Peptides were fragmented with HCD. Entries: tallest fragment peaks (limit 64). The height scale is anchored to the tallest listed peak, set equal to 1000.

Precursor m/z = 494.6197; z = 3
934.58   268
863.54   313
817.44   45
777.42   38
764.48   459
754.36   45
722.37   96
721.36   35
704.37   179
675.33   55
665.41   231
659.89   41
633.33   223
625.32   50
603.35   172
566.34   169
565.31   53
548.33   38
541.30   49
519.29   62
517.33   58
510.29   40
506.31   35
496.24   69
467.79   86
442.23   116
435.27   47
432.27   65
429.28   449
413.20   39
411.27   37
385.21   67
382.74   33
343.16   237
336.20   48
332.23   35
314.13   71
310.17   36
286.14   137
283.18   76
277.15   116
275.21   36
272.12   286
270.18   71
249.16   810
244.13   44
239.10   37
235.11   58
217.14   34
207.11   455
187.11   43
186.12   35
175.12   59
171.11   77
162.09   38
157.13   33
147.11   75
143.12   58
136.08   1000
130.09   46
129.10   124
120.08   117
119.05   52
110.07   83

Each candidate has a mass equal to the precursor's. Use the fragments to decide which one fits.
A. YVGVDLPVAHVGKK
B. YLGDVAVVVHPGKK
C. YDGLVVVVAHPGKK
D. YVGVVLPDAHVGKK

YLGDVAVVVHPGKK (B).

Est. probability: 99%
Matched peaks: {"110.07": "H immonium", "129.10": "y1-H2O", "130.09": "y1-NH3", "136.08": "Y immonium", "143.12": "LG-CO internal", "147.11": "y1", "171.11": "LG internal", "186.12": "GK internal", "249.16": "a2", "270.18": "VAV internal", "272.12": "GDV internal", "275.21": "y2", "277.15": "b2", "283.18": "PGK internal", "286.14": "LGD internal", "332.23": "y3", "336.20": "VVH internal", "343.16": "GDVA internal", "382.74": "y7²⁺", "385.21": "LGDV internal", "411.27": "y4-H2O", "429.28": "y4", "432.27": "y8²⁺", "435.27": "VVVH internal", "467.79": "y9²⁺", "517.33": "y10²⁺", "566.34": "y5", "603.35": "y12²⁺", "659.89": "y13²⁺", "665.41": "y6", "764.48": "y7", "817.44": "b8", "863.54": "y8", "934.58": "y9"}